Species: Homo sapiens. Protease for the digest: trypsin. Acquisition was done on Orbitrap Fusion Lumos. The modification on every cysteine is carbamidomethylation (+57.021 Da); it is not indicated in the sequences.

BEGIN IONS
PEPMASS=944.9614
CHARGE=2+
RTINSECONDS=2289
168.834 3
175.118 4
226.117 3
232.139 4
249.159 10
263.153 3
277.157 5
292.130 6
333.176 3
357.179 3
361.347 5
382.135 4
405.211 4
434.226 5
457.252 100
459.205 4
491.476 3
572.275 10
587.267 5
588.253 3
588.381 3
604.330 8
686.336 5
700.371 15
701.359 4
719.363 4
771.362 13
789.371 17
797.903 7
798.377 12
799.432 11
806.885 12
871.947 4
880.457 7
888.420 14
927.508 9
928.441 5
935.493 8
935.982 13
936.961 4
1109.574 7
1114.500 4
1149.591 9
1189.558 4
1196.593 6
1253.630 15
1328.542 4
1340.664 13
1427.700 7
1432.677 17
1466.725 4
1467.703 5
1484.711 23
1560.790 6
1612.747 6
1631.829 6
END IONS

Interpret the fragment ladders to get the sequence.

The uncharged mass of the precursor at m/z 944.9614 (2+) is 1887.908 Da.

y ions in order from the C-terminus, measured from water plus a proton (19.018):
y1 175.118: +156.100 = R
y2 232.139: +57.021 = G
y4 457.252: +225.113 = a mass that would fit P + Q
y5 572.275: +115.023 = D
y6 700.371: +128.096 = K
y7 799.432: +99.061 = V
y9 1109.574: +310.142 = a mass that would fit F + Y
y10 1196.593: +87.019 = S
y11 1253.630: +57.037 = G
y12 1340.664: +87.034 = S
y13 1427.700: +87.036 = S
y14 1484.711: +57.011 = G
From the last y ion up to MH+: 404.20 = residues not identified by this step

The b series is read from the N-terminus and starts from a proton (1.007):
b2 277.157: +276.150 = a mass that would fit L/I + Y
b3 405.211: +128.054 = Q
b(n) 1189.558: +784.347 = residues not identified by this step
b(n) 1432.677: +243.119 = a mass that would fit D + K, or G + W, or R + S

What the steps support is (276.150 Da)QGSSGS(310.142 Da)VKD(225.113 Da)GR; they leave the rest open.

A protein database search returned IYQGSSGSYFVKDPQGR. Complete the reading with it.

276.150 = IY (calculated 276.147)
310.142 = YF (calculated 310.132)
225.113 = PQ (calculated 225.111)
Its calculated mass is 1887.912 Da, and the precursor gives 1887.908.

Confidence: secure, 99%
Ions assigned:
- 457.252: y4
- 1484.711: y14
- 1432.677: b13
- 700.371: y6
- 1253.630: y11
- 888.420: y16++
- 1340.664: y12
- 806.885: y15++
- 798.377: y15-NH3++
- 799.432: y7
- 572.275: y5
- 249.159: a2
- 1109.574: y9
- 1427.700: y13
- 1612.747: y15
- 292.130: int. YQ
- 1196.593: y10
- 1467.703: y14-NH3
- 277.157: b2
- 175.118: y1
- 1466.725: y14-H2O
- 1189.558: b11
- 405.211: b3
- 232.139: y2
- 226.117: int. PQ